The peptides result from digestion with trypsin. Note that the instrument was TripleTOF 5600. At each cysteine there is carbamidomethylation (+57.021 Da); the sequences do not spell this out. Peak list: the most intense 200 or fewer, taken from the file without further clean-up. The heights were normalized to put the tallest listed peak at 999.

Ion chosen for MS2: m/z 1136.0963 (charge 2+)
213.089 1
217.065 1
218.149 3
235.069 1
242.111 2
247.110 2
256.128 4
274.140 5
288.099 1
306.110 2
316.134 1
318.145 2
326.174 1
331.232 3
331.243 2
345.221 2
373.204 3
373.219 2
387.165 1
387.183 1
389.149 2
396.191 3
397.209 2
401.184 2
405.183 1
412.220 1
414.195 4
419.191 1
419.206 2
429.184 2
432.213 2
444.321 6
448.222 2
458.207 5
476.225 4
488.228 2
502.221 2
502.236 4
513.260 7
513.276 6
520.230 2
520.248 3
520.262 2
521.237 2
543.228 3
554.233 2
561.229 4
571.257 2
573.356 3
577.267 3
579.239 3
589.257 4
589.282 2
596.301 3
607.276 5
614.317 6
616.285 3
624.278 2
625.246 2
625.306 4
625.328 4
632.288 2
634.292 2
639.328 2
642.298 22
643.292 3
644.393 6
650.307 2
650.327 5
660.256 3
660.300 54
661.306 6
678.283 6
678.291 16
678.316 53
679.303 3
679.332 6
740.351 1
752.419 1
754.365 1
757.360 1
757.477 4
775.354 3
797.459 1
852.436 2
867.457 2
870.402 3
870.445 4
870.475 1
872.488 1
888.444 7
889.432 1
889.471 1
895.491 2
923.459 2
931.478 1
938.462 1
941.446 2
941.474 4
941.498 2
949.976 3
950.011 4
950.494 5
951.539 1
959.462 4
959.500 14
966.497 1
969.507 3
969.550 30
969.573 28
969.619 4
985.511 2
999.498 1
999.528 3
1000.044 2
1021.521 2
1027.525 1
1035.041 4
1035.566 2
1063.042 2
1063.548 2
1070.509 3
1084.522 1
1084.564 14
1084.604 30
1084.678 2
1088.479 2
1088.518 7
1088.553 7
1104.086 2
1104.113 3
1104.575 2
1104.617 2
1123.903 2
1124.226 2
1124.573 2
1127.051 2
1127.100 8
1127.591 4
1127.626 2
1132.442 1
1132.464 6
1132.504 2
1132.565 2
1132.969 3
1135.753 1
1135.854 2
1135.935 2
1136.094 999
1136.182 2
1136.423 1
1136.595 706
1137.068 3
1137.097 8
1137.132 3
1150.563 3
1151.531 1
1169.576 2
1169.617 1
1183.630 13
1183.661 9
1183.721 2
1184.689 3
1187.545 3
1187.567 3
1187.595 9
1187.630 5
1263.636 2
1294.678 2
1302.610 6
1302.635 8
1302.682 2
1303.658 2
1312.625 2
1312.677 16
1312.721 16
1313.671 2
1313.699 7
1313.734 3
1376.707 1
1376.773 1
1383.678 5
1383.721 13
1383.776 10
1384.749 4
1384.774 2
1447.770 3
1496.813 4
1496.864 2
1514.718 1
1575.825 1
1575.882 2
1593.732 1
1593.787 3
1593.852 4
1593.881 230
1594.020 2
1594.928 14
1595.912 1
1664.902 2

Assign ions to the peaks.
1136.094 (p 2+); 1136.595 (p 2+ isotope); 1593.881 (y15); 660.300 (b7-H2O); 678.316 (b7); 1084.604 (y10); 969.573 (y9); 1312.721 (y12); 959.500 (b10); 1383.721 (y13); 1183.661 (y11); 1187.595 (b12); 1137.097 (p 2+ 2nd isotope); 1127.100 (p-H2O 2+); 1302.635 (b13); 888.444 (b9); 1088.518 (b11); 661.306 (b7-H2O isotope); 614.317 (b7-CH4SO); 644.393 (y6); 444.321 (y4); 607.276 (b6); 274.140 (b3); 941.474 (b10-H2O); 1035.041 (y20 2+); 870.445 (b9-H2O); 256.128 (b3-H2O); 589.257 (b6-H2O); 502.236 (b5-H2O); 1496.813 (y14); 757.477 (y7); 331.232 (y3); 218.149 (y2); 949.976 (y18 2+); 573.356 (y5); 1313.734 (y12 isotope); 1070.509 (b11-H2O); 373.204 (b4); 520.248 (b5); 999.528 (y19 2+); 775.354 (b8); 867.457 (y17-H2O 2+); 1169.576 (b12-H2O); 1575.882 (y15-H2O); 306.110 (M(+15.99)SA internal); 397.209 (PDIA internal); 1664.902 (y16); 1294.678 (y12-H2O); 318.145 (AVM(+15.99) internal); 247.110 (VM(+15.99) internal); 1104.086 (p-CH4SO 2+); 895.491 (b10-CH4SO); 213.089 (DP internal); 757.360 (b8-H2O); 1514.718 (b15); 951.539 (y9-H2O); 288.099 (M(+15.99)SA-H2O internal)

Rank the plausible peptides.
TTAVM(+15.99)SAPLAEVDPDIAELLAK
Assignment confidence: high, 99%
Lower-ranked matches: none

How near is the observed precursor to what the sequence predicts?
That is an error of +2.9 ppm, since the calculated m/z is 1136.0931.

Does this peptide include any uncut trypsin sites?
No missed cleavages.

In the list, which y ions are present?
y2, y3, y4, y5, y6, y7, y9, y10, y11, y12, y13, y14, y15, y16, y18, y19 and y20.

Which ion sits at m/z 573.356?
m/z 573.356 is identified as y5, representing the last 5 residues (ELLAK), charge 1+.